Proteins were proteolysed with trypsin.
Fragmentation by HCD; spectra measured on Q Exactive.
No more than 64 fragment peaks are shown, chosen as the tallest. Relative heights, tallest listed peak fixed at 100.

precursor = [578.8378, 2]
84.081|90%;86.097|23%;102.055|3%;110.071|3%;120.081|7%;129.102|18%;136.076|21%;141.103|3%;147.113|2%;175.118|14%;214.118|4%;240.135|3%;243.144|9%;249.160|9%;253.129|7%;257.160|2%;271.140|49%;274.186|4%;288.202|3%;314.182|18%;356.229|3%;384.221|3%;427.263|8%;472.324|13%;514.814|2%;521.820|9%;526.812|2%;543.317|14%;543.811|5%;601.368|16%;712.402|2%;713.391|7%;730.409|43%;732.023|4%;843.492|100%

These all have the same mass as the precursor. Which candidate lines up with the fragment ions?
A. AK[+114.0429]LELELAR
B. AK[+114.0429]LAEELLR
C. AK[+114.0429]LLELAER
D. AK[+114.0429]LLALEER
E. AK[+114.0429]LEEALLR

Option E. Matches (b and y ions) = 7 for A, 7 for B, 6 for C, 6 for D and 9 for E.

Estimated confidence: 99%
Explained peaks:
175.118  y1
288.202  y2
472.324  y4
601.368  y5
730.409  y6
843.492  y7
543.317  y8 2+
314.182  b2
427.263  b3
712.402  y6-H2O
356.229  internal K[+114.0429]L
86.097  imm. L/I
102.055  imm. E